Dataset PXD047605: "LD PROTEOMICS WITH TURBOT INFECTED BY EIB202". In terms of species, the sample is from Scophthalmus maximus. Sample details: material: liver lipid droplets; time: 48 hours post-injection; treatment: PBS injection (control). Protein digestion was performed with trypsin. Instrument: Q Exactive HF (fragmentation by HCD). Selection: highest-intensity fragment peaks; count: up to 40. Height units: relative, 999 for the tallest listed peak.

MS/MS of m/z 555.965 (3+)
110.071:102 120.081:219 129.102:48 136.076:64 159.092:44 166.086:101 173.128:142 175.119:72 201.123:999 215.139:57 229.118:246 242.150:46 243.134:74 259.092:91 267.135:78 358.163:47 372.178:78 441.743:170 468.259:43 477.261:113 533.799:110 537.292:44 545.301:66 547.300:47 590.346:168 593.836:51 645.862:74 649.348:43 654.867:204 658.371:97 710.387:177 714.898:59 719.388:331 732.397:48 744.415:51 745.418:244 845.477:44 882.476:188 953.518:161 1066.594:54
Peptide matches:
1. DLEELLAHSIELQR (prob. 0.99)
PTMs: none; Explained intensity: 77%; Bond coverage: 9 of 13; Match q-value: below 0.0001; Protein: Putative utrophin (SMAX5B_019673, A0A2U9CTT6); Location: 2258-2271; Observed mass: 1664.873 Da
Peak labels:
110.071 102 H immonium
120.081 219 unassigned
129.102 48 unassigned
136.076 64 unassigned
159.092 44 unassigned
166.086 101 unassigned
173.128 142 unassigned
175.119 72 y1
201.123 999 a2
215.139 57 int LE-CO
229.118 246 b2
242.150 46 int LQ
243.134 74 int LE
259.092 91 int EE
267.135 78 unassigned
358.163 47 b3
372.178 78 int LEE
441.743 170 y7 2+
468.259 43 y8-H2O 2+
477.261 113 y8 2+
533.799 110 y9 2+
537.292 44 unassigned
545.301 66 y4
547.300 47 unassigned
590.346 168 y10 2+
593.836 51 unassigned
645.862 74 y11-H2O 2+
649.348 43 unassigned
654.867 204 y11 2+
658.371 97 unassigned
710.387 177 y12-H2O 2+
714.898 59 unassigned
719.388 331 y12 2+
732.397 48 unassigned
744.415 51 unassigned
745.418 244 y6
845.477 44 unassigned
882.476 188 y7
953.518 161 y8
1066.594 54 y9